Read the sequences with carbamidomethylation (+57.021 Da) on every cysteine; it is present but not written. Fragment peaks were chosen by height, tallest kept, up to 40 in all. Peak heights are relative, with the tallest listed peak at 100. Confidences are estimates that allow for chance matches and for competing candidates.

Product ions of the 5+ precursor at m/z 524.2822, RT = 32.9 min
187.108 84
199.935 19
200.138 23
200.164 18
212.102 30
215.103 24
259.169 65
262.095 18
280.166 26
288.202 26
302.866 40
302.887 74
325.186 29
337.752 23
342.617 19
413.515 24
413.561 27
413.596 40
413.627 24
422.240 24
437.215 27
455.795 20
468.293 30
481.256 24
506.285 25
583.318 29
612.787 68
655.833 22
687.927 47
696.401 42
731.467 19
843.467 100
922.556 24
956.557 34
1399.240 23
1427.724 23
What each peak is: 468.293 y4; 583.318 y5 +D; 696.401 y6 +L; 843.467 y7 +F; 422.240 y7++; 956.557 y8 +L; 215.103 b2 +DV; 612.787 b11++; 187.108 a2; 325.186 int LPN; 437.215 int LDHA
Possible identities: {"DVQAM(ox)HKPVSDLPNLLFLDHALK": "probable, 90%"}
Molecular formula: C118H189N31O34S | Calculated mass: 2616.3734 Da | Precursor mass error: +0.5 ppm | Share of listed intensity explained: 41% | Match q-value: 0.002 | Protein match: Nebulette (Nebl, B7ZCI2) | Organism: Mus musculus | Residues whose order the peaks leave open: D1-V2, Q3-D11, L12-L15, H20-K23

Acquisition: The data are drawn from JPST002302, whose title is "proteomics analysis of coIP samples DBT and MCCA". The sample was taken from Mus musculus. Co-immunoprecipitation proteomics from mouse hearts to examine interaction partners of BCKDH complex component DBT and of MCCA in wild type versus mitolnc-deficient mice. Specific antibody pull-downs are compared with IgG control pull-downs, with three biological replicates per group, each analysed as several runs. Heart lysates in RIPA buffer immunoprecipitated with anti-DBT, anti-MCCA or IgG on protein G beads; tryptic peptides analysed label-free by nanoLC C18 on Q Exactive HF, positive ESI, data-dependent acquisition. Recorded for this sample: treatment: IgG control pull-down. Proteolytic enzyme: trypsin. Fragmentation was done with HCD.